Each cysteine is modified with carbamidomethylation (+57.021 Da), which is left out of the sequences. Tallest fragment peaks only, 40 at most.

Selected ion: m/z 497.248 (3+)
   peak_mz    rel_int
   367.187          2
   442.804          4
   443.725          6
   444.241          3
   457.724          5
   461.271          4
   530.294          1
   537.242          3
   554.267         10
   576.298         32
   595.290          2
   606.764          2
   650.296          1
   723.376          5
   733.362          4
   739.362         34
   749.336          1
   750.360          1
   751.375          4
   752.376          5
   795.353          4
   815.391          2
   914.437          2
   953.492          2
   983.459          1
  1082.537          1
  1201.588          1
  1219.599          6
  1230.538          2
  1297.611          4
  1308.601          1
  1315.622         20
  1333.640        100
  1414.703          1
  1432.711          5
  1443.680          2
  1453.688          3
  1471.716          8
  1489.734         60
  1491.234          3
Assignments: 461.27 -> y4; 576.30 -> y5 +D; 739.36 -> y6 +Y; 953.49 -> y7 +K(+86.04); 1082.54 -> y8 +E; 1219.60 -> y9 +H; 1333.64 -> y10 +N; 1432.71 -> y11 +V; 537.24 -> b5; 751.38 -> b6 +K(+86.04); 914.44 -> b7 +Y; 457.72 -> b7 2+; 1230.54 -> b10 +DNS; 444.24 -> y4-NH3; 1201.59 -> y9-H2O; 1315.62 -> y10-H2O; 1414.70 -> y11-H2O; 733.36 -> b6-H2O; 367.19 -> b6-H2O 2+; 606.76 -> b10-H2O 2+; 723.38 -> a6; 1489.73 -> prec
Top hit: GVNHEK(+86.04)YDNSLK (0.90)
Calculated mass: 1488.7209 Da
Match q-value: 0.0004
Precursor neutral mass: 1488.722 Da
Termini: one end was not made by the enzyme

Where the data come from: The sample was sourced from Mus musculus. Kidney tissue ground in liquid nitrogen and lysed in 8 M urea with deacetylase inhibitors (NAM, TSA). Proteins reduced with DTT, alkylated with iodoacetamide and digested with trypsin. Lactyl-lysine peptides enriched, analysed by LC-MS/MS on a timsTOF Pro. The peptides result from digestion with trypsin. Instrument used: timsTOF Pro. Processing: isotope clusters collapsed and converted to charge 1; other peaks left as measured.